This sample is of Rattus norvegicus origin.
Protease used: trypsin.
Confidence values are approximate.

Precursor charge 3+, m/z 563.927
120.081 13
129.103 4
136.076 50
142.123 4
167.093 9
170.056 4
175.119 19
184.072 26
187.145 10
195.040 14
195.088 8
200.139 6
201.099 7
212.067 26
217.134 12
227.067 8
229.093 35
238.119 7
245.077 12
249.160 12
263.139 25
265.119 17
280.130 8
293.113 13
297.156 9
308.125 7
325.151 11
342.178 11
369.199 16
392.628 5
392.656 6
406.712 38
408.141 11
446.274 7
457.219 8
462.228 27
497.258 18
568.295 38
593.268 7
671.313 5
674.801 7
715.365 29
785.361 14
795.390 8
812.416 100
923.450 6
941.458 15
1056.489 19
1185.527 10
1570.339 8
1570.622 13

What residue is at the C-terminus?
Arginine (R).

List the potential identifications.
NNLYEDEPFAQH[+57.0215]R
Certainty: strong

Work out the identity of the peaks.
175.119: y1+, 369.199: y2+, 497.258: y3+, 568.295: y4+, 715.365: y5+, 812.416: y6+, 406.712: y6++, 941.458: y7+, 1056.489: y8+, 1185.527: y9+, 593.268: y9++, 674.801: y10++, 229.093: b2+, 342.178: b3+, 795.390: y6-NH3+, 923.450: y7-H2O+, 462.228: y7-H2O++, 212.067: b2-NH3+, 325.151: b3-NH3+, 201.099: a2+, 227.067: internal ED-H2O, 245.077: internal ED, 265.119: internal YE-CO, 293.113: internal YE, 408.141: internal YED, 120.081: F immonium, 136.076: Y immonium

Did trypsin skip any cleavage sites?
Zero missed sites.